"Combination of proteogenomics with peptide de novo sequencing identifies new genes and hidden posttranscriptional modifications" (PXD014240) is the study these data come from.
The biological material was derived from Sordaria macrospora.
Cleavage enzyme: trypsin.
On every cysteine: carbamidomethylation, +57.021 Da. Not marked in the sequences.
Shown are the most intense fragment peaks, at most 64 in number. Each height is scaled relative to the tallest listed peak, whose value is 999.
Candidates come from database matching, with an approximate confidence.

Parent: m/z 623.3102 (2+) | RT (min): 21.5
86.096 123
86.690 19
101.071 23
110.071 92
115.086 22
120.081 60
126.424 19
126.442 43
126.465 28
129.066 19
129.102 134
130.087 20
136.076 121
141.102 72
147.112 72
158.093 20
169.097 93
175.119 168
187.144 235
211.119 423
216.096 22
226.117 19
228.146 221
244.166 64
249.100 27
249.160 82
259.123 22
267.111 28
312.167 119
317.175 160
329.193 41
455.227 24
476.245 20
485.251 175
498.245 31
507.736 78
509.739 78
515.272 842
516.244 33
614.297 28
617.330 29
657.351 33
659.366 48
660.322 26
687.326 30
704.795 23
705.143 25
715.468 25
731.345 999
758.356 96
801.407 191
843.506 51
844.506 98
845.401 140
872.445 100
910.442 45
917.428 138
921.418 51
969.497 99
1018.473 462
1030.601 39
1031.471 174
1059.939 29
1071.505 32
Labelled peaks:
175.119 → y_1
329.193 → y_3
515.272 → y_4
687.326 → y_6
758.356 → y_7
921.418 → y_8
1018.473 → y_9
509.739 → y_9^2
228.146 → b_2
731.345 → b_7
917.428 → b_8
507.736 → b_9^2
1071.505 → b_10
158.093 → y_1-NH3
312.167 → y_3-NH3
498.245 → y_4-NH3
211.119 → b_2-NH3
614.297 → precursor-H2O^2
101.071 → int AG-CO
129.066 → int AG
136.076 → Y immonium
Proposed peptides:
1. ARPYAGDWPGR [0.99]
Modified residues: none
Theoretical neutral mass: 1244.6051 Da
Error: +0.6 ppm
Intensity explained: 58%
Bonds covered: 8 of 10
Source protein: Multicopper oxidase (SMACR_02760, A0A8S8ZI09)
Organism: Sordaria macrospora